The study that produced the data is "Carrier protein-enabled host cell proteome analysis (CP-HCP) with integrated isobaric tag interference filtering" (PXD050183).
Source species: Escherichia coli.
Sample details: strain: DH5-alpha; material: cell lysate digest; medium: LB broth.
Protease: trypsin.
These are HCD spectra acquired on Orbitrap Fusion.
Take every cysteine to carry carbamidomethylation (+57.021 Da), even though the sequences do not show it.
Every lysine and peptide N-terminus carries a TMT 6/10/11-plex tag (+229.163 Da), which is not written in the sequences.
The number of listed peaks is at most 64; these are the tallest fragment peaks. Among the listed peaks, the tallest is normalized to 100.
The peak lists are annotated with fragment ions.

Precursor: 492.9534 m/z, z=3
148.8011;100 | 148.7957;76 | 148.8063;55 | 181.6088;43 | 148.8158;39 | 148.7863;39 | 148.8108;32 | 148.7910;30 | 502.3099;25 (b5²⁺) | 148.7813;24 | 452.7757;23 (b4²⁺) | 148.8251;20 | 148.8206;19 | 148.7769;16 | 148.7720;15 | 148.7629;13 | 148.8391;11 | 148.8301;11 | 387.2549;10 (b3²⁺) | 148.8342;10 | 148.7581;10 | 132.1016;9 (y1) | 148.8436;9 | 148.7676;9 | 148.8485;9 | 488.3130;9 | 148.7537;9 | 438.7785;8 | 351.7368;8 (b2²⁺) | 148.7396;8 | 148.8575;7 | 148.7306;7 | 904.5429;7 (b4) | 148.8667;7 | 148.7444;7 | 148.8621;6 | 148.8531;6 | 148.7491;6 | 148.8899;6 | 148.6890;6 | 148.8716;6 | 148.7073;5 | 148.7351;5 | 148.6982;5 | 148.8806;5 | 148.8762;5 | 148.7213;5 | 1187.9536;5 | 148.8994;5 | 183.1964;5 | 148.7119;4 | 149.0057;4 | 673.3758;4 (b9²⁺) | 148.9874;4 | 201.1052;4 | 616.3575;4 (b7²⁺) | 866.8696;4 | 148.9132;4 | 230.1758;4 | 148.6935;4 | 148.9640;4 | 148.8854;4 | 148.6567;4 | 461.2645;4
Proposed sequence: KDAMVPMGGL (65%)
Precursor neutral mass: 1475.838 Da